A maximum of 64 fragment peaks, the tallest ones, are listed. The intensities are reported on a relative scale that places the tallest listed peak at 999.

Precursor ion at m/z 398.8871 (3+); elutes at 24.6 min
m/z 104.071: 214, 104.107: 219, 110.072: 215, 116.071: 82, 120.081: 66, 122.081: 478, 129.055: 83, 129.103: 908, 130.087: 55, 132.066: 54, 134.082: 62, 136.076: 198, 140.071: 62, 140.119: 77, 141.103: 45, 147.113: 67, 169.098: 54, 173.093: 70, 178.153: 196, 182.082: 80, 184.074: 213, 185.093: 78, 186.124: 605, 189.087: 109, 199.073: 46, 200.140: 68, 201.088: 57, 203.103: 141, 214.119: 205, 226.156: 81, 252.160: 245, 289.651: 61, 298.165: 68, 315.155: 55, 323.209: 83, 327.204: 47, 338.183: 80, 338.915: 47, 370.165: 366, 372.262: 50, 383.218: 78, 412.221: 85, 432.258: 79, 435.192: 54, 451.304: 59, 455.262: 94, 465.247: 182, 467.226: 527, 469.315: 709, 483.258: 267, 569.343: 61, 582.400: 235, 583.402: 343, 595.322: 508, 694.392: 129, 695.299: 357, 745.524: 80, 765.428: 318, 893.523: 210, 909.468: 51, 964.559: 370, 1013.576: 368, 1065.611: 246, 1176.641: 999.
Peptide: ETAKAVKERY
Match probability: 0.99
Alternative assignments: none found
Modified residues: none
Elemental formula: C52H87N15O17
Intensity explained: 30%
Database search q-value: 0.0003
Source protein: Actin-related protein 3 (ACTR3, P61158)
Organism: Homo sapiens
Assignments:
- imm. Y, 136.08
- y1+, 182.08
- a2+, 203.10
- y4-NH3++, 289.65
- y4++, 298.17
- y2+, 338.18
- y6++, 383.22
- b4-H2O+, 412.22
- y3+, 467.23
- b5-H2O+, 483.26
- y4+, 595.32
- y5+, 694.39
- y6+, 765.43
- y7+, 893.52
- y8+, 964.56
- b9+, 1013.58
- y9+, 1065.61

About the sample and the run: Origin (species): Homo sapiens. HLA class I complexes immunoprecipitated with W6/32 antibody, eluted with acetic acid, peptides separated on ProSwift RP-1S into two pooled fractions (even/odd), label-free, Orbitrap Fusion Lumos. The sample: strain: HCT116; material: colon cancer cells. No enzymatic digestion preceded the measurement of these peptides. Instrument for these spectra: Orbitrap Fusion Lumos.